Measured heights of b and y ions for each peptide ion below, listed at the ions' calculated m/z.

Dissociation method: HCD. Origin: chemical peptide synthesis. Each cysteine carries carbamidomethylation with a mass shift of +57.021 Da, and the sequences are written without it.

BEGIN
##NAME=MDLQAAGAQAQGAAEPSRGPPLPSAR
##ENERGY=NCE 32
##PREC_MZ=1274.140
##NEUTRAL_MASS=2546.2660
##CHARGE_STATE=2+
#peak_mz;RA;annotation
175.119;100;y1
794.452;100;y8
1134.638;200;y11
1151.107;1000;y24 2+
END

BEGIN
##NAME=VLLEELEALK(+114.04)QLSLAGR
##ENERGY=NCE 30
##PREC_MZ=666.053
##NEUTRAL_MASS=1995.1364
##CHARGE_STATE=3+
#peak_mz;RA;annotation
175.119;60;y1
213.160;1000;b2
232.140;270;y2
303.178;340;y3
308.692;10;y6 2+
326.244;150;b3
372.722;10;y7 2+
416.262;260;y4
455.286;70;b4
493.791;270;y8 2+
503.294;900;y5
550.333;130;y9 2+
584.329;70;b5
585.851;150;y10 2+
616.378;460;y6
650.373;150;y11 2+
690.890;20;b11 2+
697.413;40;b6
706.915;170;y12 2+
744.436;560;y7
771.436;210;y13 2+
826.456;40;b7
835.957;390;y14 2+
892.499;640;y15 2+
897.493;100;b8
911.520;30;b16 2+
949.041;80;y16 2+
986.574;310;y8
1010.577;40;b9
1099.658;150;y9
1170.695;180;y10
1299.738;80;y11
1412.822;20;y12
1541.865;10;y13
END

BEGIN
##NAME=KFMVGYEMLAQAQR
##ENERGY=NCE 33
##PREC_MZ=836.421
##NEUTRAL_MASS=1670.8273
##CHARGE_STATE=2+
#peak_mz;RA;annotation
175.119;120;y1
276.171;120;b2
303.178;50;y2
374.215;50;y3
407.211;110;b3
502.273;80;y4
506.280;140;b4
563.301;50;b5
573.310;160;y5
686.394;100;y6
726.364;50;b6
817.435;260;y7
855.407;40;b7
946.477;240;y8
986.447;20;b8
1099.531;20;b9
1109.541;250;y9
1166.562;1000;y10
1265.631;480;y11
1396.671;450;y12
1543.740;190;y13
END

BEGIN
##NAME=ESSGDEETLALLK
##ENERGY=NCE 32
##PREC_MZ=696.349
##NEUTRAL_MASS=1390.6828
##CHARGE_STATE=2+
#peak_mz;RA;annotation
147.113;530;y1
217.082;310;b2
260.197;770;y2
304.114;20;b3
361.135;20;b4
373.281;570;y3
444.318;770;y4
476.162;20;b5
557.402;400;y5
588.311;20;y11 2+
658.450;910;y6
787.492;1000;y7
916.535;860;y8
1031.562;480;y9
1088.583;760;y10
1175.615;690;y11
1262.647;80;y12
END

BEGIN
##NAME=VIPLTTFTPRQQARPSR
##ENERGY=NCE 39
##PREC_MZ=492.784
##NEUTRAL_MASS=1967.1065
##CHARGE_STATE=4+
#peak_mz;RA;annotation
175.119;140;y1
213.160;160;b2
359.204;100;y3
365.876;30;y9 3+
399.558;30;y10 3+
421.733;30;y7 2+
448.581;30;y11 3+
482.264;150;y12 3+
515.946;1000;y13 3+
548.310;110;y9 2+
553.641;650;y14 3+
585.992;370;y15 3+
598.834;50;y10 2+
672.368;120;y11 2+
722.892;180;y12 2+
773.416;330;y13 2+
829.958;150;y14 2+
842.459;10;y7
END

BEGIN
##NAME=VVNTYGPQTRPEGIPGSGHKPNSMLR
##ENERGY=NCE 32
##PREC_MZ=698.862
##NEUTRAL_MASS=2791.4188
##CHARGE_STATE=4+
#peak_mz;RA;annotation
175.119;119;y1
199.144;393;b2
313.187;119;b3
414.235;60;b4
423.237;60;y7 2+
427.556;48;y12 3+
491.766;95;y8 2+
506.276;24;y4
520.277;60;y9 2+
563.793;48;y10 2+
577.298;24;b5
592.304;24;y11 2+
607.320;12;b11 2+
634.320;36;b6
640.830;726;y12 2+
645.339;107;y18 3+
688.025;24;y19 3+
700.352;24;b13 2+
717.371;1000;y6
720.376;298;y20 3+
725.883;36;y14 2+
739.383;905;y21 3+
793.738;667;y22 3+
827.420;381;y23 3+
838.930;60;y16 2+
845.466;190;y7
859.431;155;b8
865.435;726;y24 3+
898.457;71;y25 3+
967.505;24;y18 2+
982.525;36;y8
1031.534;12;y19 2+
1039.547;48;y9
1080.061;83;y20 2+
1108.571;167;y21 2+
1183.600;36;y11
1190.103;95;y22 2+
1280.653;119;y12
1297.648;24;y24 2+
END

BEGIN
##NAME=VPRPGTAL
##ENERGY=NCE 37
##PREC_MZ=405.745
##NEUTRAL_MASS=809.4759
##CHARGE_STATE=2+
#peak_mz;RA;annotation
132.102;690;y1
197.128;70;b2
203.139;170;y2
254.156;500;b5 2+
304.187;30;y3
353.230;150;b3
356.211;40;y7 2+
458.261;230;y5
507.304;100;b5
608.352;230;b6
614.362;130;y6
679.389;120;b7
711.415;1000;y7
END

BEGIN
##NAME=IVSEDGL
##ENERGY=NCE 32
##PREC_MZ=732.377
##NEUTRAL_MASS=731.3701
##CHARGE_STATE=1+
#peak_mz;RA;annotation
132.102;170;y1
189.123;240;y2
213.160;1000;b2
300.192;340;b3
304.150;690;y3
429.234;90;b4
433.193;120;y4
520.225;330;y5
544.261;110;b5
601.283;100;b6
619.293;80;y6
END

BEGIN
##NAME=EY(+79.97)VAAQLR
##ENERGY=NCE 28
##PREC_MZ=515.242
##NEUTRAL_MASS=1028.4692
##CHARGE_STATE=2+
#peak_mz;RA;annotation
175.119;120;y1
288.203;190;y2
373.080;140;b2
416.262;370;y3
472.148;50;b3
487.299;680;y4
543.185;20;b4
558.336;1000;y5
657.404;520;y6
900.434;60;y7
END